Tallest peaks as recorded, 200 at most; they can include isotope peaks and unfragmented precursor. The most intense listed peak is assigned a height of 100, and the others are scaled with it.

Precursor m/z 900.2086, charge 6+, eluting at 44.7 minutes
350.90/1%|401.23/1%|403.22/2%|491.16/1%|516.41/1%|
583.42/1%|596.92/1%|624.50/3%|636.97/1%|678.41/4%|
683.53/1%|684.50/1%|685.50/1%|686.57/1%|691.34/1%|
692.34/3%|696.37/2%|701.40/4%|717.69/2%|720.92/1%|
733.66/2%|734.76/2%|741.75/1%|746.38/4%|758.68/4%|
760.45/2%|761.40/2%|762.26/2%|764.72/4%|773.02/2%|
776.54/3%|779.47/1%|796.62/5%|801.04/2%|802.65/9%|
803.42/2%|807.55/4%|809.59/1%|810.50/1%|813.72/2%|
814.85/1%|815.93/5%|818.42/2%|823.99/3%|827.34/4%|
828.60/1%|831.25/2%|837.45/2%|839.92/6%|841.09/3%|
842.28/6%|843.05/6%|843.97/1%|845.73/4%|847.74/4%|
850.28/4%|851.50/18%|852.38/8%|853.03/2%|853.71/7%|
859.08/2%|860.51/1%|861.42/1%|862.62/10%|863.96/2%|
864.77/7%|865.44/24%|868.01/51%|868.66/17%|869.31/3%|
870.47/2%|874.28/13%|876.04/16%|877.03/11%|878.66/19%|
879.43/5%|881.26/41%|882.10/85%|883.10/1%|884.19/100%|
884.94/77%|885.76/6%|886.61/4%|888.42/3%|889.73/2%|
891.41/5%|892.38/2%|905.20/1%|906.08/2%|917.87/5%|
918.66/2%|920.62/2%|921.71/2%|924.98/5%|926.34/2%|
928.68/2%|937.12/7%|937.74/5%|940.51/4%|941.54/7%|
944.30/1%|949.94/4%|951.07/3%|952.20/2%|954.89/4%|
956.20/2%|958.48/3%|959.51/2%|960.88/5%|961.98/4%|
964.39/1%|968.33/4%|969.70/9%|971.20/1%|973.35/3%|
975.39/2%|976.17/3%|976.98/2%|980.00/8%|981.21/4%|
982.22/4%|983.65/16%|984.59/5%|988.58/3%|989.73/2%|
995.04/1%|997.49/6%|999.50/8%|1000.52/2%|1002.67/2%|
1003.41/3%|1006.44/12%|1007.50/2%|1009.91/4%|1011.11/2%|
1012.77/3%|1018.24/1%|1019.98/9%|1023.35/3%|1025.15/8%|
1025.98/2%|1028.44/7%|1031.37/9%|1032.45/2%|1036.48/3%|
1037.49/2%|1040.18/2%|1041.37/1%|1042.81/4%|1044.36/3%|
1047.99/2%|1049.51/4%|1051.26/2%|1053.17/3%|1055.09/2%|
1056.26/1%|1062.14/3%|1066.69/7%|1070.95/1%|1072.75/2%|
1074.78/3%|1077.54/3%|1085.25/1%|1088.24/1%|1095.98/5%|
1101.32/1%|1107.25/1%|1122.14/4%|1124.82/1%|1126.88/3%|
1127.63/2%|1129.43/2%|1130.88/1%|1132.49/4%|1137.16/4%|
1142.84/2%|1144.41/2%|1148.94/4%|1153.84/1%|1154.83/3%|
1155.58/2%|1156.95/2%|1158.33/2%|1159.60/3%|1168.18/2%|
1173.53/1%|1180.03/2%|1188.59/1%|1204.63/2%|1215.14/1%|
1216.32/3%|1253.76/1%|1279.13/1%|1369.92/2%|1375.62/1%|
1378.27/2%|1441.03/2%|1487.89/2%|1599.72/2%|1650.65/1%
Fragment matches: none
Ranking: unassigned
Measured neutral mass: 5395.208 Da

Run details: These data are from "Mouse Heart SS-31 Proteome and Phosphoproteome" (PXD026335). The sample material stems from Mus musculus. Sample conditions: material: heart; extract: phosphopeptide enrichment (Fe-IMAC); method: LTQ Orbitrap Velos, CID ion trap MS/MS. The sample was digested using trypsin. How were the ions fragmented? By CID. MS2 resolution: low (0.5 m/z tolerance).